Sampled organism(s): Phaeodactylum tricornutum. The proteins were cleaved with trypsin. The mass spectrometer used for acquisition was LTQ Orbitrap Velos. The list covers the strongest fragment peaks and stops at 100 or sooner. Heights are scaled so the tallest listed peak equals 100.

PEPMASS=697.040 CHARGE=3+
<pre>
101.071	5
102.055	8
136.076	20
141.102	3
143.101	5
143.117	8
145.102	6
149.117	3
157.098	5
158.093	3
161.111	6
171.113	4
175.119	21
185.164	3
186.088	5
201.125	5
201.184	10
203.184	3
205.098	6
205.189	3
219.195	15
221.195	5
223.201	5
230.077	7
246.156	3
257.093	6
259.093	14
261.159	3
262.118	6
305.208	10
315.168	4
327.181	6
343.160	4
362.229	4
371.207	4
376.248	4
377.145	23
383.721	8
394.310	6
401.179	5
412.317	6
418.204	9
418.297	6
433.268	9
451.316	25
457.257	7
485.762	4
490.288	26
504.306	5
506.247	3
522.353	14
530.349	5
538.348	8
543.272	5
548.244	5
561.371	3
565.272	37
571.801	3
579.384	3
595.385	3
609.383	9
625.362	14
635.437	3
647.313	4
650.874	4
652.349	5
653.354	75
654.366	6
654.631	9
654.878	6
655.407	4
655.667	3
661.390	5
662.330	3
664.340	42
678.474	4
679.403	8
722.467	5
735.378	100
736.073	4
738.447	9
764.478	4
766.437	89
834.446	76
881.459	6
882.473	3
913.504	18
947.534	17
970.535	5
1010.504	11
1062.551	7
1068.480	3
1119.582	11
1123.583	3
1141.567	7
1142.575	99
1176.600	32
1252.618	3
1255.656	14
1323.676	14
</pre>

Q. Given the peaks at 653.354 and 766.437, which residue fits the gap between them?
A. gap=113.083; residue=leucine or isoleucine (L/I); residue mass=113.084

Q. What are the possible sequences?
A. (itraq8)-GAGYLFGGDIVAVFNER
Confidence: very strong

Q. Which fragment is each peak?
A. 102.055: immonium E, 136.076: immonium Y, 143.117: int VA-CO, 158.093: y1-NH3, 171.113: int VA, 175.119: y1, 205.098: int FG, 230.077: int GGD, 261.159: int LF, 262.118: int FN, 343.160: int GGDI, 362.229: b1, 377.145: int FGGD, 401.179: y3-NH3, 418.204: y3, 433.268: b2, 490.288: b3, 548.244: y4-NH3, 565.272: y4, 625.362: a4, 647.313: y5-NH3, 653.354: b4, 662.330: y12(2+), 664.340: y5, 735.378: y6, 738.447: a5, 766.437: b5, 834.446: y7, 913.504: b6, 947.534: y8, 970.535: b7, 1062.551: y9, 1119.582: y10, 1142.575: b9, 1176.600: y11, 1255.656: b10, 1323.676: y12

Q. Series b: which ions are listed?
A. b1, b2, b3, b4, b5, b6, b7, b9 and b10.

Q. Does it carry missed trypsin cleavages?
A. It has none.

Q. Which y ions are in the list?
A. y1, y3, y4, y5, y6, y7, y8, y9, y10, y11 and y12.